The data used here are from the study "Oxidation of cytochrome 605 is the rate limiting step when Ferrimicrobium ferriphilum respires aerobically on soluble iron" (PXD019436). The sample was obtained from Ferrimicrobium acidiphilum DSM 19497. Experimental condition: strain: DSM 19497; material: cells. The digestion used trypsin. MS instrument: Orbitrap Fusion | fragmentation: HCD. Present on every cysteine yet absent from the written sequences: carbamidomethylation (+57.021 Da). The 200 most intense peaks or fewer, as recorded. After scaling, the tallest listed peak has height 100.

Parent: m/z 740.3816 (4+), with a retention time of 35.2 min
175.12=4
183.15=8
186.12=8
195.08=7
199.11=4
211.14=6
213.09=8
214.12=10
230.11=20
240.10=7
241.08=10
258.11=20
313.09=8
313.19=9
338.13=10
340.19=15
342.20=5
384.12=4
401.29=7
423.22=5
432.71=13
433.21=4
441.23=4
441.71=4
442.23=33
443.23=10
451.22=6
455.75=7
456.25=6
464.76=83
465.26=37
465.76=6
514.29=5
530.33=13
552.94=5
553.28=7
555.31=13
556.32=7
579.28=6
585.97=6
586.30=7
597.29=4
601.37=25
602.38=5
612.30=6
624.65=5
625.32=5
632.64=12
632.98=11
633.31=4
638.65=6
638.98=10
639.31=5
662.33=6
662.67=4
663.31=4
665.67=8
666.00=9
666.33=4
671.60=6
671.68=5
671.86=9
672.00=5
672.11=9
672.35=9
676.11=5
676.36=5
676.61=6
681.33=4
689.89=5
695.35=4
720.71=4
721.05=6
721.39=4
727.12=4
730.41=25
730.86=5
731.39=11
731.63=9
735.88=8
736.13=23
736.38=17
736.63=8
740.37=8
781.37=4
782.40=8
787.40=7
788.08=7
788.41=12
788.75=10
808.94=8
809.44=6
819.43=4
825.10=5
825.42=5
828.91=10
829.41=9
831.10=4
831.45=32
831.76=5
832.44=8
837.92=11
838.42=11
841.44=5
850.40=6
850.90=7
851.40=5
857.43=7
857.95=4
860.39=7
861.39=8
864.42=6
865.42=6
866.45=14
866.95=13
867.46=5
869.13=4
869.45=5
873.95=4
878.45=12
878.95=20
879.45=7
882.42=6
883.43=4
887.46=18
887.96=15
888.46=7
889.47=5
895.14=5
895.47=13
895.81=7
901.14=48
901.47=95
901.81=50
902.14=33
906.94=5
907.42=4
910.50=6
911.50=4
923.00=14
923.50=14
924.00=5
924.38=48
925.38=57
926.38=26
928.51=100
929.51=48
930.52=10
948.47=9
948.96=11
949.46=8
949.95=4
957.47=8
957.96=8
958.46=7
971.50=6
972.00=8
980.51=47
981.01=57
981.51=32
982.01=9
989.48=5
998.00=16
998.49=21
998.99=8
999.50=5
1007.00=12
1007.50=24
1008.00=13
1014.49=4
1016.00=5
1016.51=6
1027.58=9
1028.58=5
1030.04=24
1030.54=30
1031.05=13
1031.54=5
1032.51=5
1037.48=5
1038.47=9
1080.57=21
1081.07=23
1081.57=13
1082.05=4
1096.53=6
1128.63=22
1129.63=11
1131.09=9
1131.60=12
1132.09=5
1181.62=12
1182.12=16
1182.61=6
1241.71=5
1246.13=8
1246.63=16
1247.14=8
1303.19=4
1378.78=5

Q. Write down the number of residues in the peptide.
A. The peptide has 26 residues.

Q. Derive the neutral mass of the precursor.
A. First m/z − 1.00728, then × 4: 2957.497 Da.

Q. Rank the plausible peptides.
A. QEPLETTTVDIDTHHITVPTEAEILR, probability 0.99

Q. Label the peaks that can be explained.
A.
* 175.12 = y1
* 183.15 = int PL-CO
* 199.11 = int PT
* 211.14 = int PL
* 230.11 = a2
* 240.10 = b2-H2O
* 241.08 = b2-NH3
* 258.11 = b2
* 338.13 = b3-NH3
* 340.19 = int EPL
* 401.29 = y3
* 441.23 = int PLET
* 451.22 = b4-NH3
* 455.75 = y8-H2O^2
* 456.25 = y8-NH3^2
* 464.76 = y8^2
* 465.26 = y8^2 M+1
* 465.76 = y8^2 M+2
* 514.29 = y9^2
* 530.33 = y4
* 579.28 = b5-H2O
* 597.29 = b5
* 601.37 = y5
* 676.11 = y24^4
* 676.36 = y24^4 M+1
* 676.61 = y24^4 M+2
* 689.89 = y12^2
* 720.71 = y19^3
* 721.05 = y19^3 M+1
* 721.39 = y19^3 M+2
* 730.41 = y6
* 735.88 = parent-H2O^4
* 736.13 = parent-NH3^4
* 736.38 = parent-NH3^4 M+1
* 736.63 = parent-NH3^4 M+2
* 781.37 = b7-H2O
* 788.08 = y21^3
* 788.41 = y21^3 M+1
* 788.75 = y21^3 M+2
* 808.94 = y14^2
* 809.44 = y14^2 M+1
* 831.10 = y22^3
* 831.45 = y7
* 850.40 = b15-H2O^2
* 850.90 = b15-H2O^2 M+1
* 851.40 = b15-H2O^2 M+2
* 866.45 = y15^2
* 866.95 = y15^2 M+1
* 867.46 = y15^2 M+2
* 882.42 = b8-H2O
* 883.43 = b8-H2O M+1
* 901.14 = y24^3
* 901.47 = y24^3 M+1
* 901.81 = y24^3 M+2
* 902.14 = y24^3 M+3
* 906.94 = b16-H2O^2
* 910.50 = y8-H2O
* 911.50 = y8-H2O M+1
* 923.00 = y16^2
* 923.50 = y16^2 M+1
* 924.00 = y16^2 M+2
* 928.51 = y8
* 929.51 = y8 M+1
* 930.52 = y8 M+2
* 957.47 = b17-H2O^2
* 957.96 = b17-H2O^2 M+1
* 958.46 = b17-H2O^2 M+2
* 971.50 = y17-H2O^2
* 972.00 = y17-H2O^2 M+1
* 980.51 = y17^2
* 981.01 = y17^2 M+1
* 981.51 = y17^2 M+2
* 982.01 = y17^2 M+3
* 1007.00 = b18-H2O^2
* 1007.50 = b18-H2O^2 M+1
* 1008.00 = b18-H2O^2 M+2
* 1016.00 = b18^2
* 1016.51 = b18^2 M+1
* 1027.58 = y9
* 1028.58 = y9 M+1
* 1030.04 = y18^2
* 1030.54 = y18^2 M+1
* 1031.05 = y18^2 M+2
* 1031.54 = y18^2 M+3
* 1080.57 = y19^2
* 1081.07 = y19^2 M+1
* 1081.57 = y19^2 M+2
* 1128.63 = y10
* 1129.63 = y10 M+1
* 1131.09 = y20^2
* 1131.60 = y20^2 M+1
* 1132.09 = y20^2 M+2
* 1181.62 = y21^2
* 1182.12 = y21^2 M+1
* 1182.61 = y21^2 M+2
* 1241.71 = y11
* 1246.13 = y22^2
* 1246.63 = y22^2 M+1
* 1247.14 = y22^2 M+2
* 1378.78 = y12